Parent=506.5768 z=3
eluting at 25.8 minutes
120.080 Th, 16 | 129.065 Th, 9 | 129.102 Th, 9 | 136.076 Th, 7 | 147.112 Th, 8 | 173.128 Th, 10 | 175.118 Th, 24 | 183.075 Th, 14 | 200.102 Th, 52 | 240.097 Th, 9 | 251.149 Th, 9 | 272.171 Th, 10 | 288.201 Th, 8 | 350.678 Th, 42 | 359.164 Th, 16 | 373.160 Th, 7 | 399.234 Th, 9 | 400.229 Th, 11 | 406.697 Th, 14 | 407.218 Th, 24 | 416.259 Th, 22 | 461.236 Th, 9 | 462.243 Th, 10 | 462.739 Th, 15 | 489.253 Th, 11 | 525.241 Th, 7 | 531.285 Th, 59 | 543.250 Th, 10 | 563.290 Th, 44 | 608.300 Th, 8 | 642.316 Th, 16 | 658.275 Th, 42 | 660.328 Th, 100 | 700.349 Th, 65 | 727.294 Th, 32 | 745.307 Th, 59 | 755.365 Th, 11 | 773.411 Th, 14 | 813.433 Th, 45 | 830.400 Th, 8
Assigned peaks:
175.12 y1 +R
288.20 y2 +L
416.26 y3 +Q
531.29 y4 +D
660.33 y5 +E
773.41 y6 +L
359.16 b3 +SRD
543.25 b5 +PS
658.28 b6 +D
745.31 b7 +S
373.16 b7(2+)
399.23 y3-NH3
642.32 y5-H2O
525.24 b5-H2O
727.29 b7-H2O
Matches:
- SRDPSDSLEDQLR (0.99)
Mods: none
Calculated mass: 1516.7118 Da
Precursor error: -2.1 ppm
Share of listed intensity explained: 48%
Protein: Protein phosphatase fem-2 (fem-2, P49594)
Location: 227-239
Organism: Caenorhabditis elegans
Stretches of unproven order: S1-D3, P4-S5

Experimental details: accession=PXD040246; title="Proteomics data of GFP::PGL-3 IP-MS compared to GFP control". Sampled organism(s): Caenorhabditis elegans. Sample conditions: material: embryos; treatment: heat stress (26 °C); extract: GFP-Trap immunoprecipitation. The digest was prepared with trypsin. Fragmentation was carried out by HCD, with Orbitrap Exploris 480 as the instrument.